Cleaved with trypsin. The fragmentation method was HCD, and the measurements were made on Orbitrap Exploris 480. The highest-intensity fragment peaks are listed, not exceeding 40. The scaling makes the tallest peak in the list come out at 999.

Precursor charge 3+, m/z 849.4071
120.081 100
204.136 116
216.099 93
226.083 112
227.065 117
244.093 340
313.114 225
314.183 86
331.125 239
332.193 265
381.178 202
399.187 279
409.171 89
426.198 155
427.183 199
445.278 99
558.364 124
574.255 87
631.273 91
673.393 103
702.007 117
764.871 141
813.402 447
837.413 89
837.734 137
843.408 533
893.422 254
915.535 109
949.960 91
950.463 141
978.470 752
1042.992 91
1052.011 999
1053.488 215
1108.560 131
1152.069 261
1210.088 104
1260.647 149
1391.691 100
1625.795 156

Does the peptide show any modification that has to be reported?
Yes. On the peptide: carbamidomethylation on C8.

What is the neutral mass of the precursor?
Taking the proton mass 1.00728 off the m/z and then multiplying by 3 gives 2545.199 Da.

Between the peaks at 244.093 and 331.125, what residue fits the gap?
Gap of 87.032 observed, consistent with residue mass 87.032 for serine (S).

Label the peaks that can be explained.
1052.011 → y18^2
978.470 → y17^2
843.408 → precursor-H2O^3
813.402 → y14^2
244.093 → b2
332.193 → y3
1152.069 → y20^2
893.422 → y15^2
331.125 → b3
313.114 → b3-H2O
427.183 → b4-NH3
1625.795 → y14
426.198 → b4-H2O
1260.647 → y11
950.463 → y16^2+i
764.871 → y13^2
1108.560 → y19^2
558.364 → y5
227.065 → b2-NH3
204.136 → y2
226.083 → b2-H2O
915.535 → y8
673.393 → y6
1391.691 → y12
120.081 → Imm-F
445.278 → y4
216.099 → a2
631.273 → b6-NH3
1042.992 → y18-H2O^2
949.960 → y16^2
574.255 → b5-NH3
314.183 → y3-H2O

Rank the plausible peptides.
#1 QDSIFGLC(+57.02)PHMTEDNKDLIQGK [99%]

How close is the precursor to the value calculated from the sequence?
The error is +2.1 ppm relative to the theoretical m/z of 849.4053.

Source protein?
Protein disulfide-isomerase A3 (Pdia3, P27773), residues 237 to 258.

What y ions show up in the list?
y2, y3, y4, y5, y6, y8, y11, y12, y13, y14, y15, y16, y17, y18, y19 and y20.